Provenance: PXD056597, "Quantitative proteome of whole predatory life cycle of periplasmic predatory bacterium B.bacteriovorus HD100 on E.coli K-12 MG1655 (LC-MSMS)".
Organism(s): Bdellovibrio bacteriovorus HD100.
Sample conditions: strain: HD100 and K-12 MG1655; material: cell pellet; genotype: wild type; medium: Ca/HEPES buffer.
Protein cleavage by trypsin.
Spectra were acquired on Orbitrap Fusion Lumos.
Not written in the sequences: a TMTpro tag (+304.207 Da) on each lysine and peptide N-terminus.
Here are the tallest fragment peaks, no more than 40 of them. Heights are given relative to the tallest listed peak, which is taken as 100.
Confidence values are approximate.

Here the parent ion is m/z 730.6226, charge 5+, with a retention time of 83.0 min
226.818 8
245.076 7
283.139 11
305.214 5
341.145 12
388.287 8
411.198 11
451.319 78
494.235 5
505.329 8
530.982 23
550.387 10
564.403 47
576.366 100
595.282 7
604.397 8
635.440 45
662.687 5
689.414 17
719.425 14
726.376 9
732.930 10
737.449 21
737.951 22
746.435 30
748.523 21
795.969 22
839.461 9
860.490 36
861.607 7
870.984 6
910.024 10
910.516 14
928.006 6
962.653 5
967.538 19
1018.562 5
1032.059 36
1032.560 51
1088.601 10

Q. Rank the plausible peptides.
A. SLVDKPENVEVDEIPGQQTTLLALK
Reliability: 99%

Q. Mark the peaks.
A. 576.366 is b5 2+; 451.319 is y1; 1032.560 is b13 2+ 13C; 564.403 is y2; 635.440 is y3; 860.490 is b10 2+; 1032.059 is b13 2+; 746.435 is b8 2+; 737.951 is y11 2+ 13C; 795.969 is b9 2+; 737.449 is y11 2+; 748.523 is y4; 967.538 is b12 2+; 689.414 is b7 2+; 719.425 is b4; 341.145 is int(PEN); 283.139 is int(PGQ); 411.198 is int(PGQQ); 910.024 is b11 2+; 1088.601 is b14 2+; 505.329 is b2; 604.397 is b3; 861.607 is y5; 245.076 is int(DE); 305.214 is intact tag; 962.653 is y6

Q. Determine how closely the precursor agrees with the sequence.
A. Calculated m/z 730.6234 implies an error of -1.1 ppm.

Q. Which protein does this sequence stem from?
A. RNA-binding protein KhpA (khpA, Q6ML95), residues 18 to 42.

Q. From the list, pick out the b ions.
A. b2, b3, b4, b5, b7, b8, b9, b10, b11, b12, b13 and b14.